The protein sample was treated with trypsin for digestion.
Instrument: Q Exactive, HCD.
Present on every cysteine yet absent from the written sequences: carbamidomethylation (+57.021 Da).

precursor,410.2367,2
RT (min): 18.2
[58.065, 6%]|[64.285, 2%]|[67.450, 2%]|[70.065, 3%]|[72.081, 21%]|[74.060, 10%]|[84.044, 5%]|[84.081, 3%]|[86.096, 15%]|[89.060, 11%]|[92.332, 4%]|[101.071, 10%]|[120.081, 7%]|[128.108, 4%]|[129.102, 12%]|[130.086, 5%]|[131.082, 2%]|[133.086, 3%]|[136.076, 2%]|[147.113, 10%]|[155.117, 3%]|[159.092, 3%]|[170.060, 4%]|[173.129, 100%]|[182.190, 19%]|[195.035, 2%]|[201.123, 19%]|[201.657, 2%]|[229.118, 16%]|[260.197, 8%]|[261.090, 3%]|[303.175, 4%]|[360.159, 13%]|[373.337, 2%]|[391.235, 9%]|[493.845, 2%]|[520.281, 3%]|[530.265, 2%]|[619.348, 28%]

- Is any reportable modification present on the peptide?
  No.

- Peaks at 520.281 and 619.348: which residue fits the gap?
  Taking the difference yields 99.067, in agreement with valine (V), residue mass 99.068.

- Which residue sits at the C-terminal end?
  Lysine [K].

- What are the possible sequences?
  TVVEMLK [0.99]

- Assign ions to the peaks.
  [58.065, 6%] ?|[64.285, 2%] ?|[67.450, 2%] ?|[70.065, 3%] ?|[72.081, 21%] Imm-V|[74.060, 10%] a1|[84.044, 5%] Imm-E-H2O|[84.081, 3%] Imm-K-NH3|[86.096, 15%] Imm-L/I|[89.060, 11%] ?|[92.332, 4%] ?|[101.071, 10%] ?|[120.081, 7%] ?|[128.108, 4%] ?|[129.102, 12%] y1-H2O|[130.086, 5%] y1-NH3|[131.082, 2%] ?|[133.086, 3%] ?|[136.076, 2%] ?|[147.113, 10%] y1|[155.117, 3%] ?|[159.092, 3%] ?|[170.060, 4%] ?|[173.129, 100%] a2|[182.190, 19%] ?|[195.035, 2%] ?|[201.123, 19%] b2|[201.657, 2%] ?|[229.118, 16%] int VE|[260.197, 8%] y2|[261.090, 3%] int EM|[303.175, 4%] ?|[360.159, 13%] int VEM|[373.337, 2%] ?|[391.235, 9%] y3|[493.845, 2%] ?|[520.281, 3%] y4|[530.265, 2%] ?|[619.348, 28%] y5

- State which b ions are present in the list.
  b2.

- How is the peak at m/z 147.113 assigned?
  Peak m/z 147.113 -> y1: the last residue (K), charge 1+.

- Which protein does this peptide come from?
  glucan endo-1,3-beta-D-glucosidase (AT9943_LOCUS10046, A0A7G2EIU4, Arabidopsis thaliana), residues 49 to 55 (not unique: other genes encoding it, 2).